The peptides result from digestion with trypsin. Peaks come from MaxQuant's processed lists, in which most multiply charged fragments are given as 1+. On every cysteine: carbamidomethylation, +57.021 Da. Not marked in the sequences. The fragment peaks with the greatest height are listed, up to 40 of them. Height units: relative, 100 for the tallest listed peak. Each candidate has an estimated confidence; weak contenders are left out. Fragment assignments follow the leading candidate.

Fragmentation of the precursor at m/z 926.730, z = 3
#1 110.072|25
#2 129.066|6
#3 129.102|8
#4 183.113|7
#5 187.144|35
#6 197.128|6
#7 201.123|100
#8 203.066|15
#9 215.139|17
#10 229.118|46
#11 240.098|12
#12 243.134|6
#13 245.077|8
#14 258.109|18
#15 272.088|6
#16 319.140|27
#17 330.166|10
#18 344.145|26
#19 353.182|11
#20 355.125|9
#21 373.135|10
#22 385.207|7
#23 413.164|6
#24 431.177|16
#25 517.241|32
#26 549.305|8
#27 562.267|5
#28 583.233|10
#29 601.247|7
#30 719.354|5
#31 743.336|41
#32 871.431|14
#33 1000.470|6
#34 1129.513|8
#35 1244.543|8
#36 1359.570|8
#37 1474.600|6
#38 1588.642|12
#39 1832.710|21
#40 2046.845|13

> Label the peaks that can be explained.
319.140 y2 +HY | 517.241 y4 +PT | 743.336 y6 +PE | 871.431 y7 +K | 1000.470 y8 +E | 1129.513 y9 +E | 1244.543 y10 +D | 1359.570 y11 +D | 1474.600 y12 +D | 1588.642 y13 +N | 1832.710 y15 +DE | 2046.845 y17 +TI | 229.118 b2 +DL | 344.145 b3 +D | 431.177 b4 +S | 413.164 b4-H2O | 601.247 b6-H2O | 201.123 a2 | 187.144 int(TI-CO) | 197.128 int(TI-H2O) | 203.066 int(DS) | 215.139 int(TI) | 245.077 int(DE) | 330.166 int(TID) | 110.072 immonium H

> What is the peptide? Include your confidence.
DLDSSTITIDENDDDEEKPEPTHY
Certainty: 99%

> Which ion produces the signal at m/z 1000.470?
m/z 1000.470 is labelled y8, which refers to the last 8 residues (EKPEPTHY), charge 1+.

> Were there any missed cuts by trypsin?
There are none.

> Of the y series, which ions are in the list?
y2, y4, y6, y7, y8, y9, y10, y11, y12, y13, y15 and y17.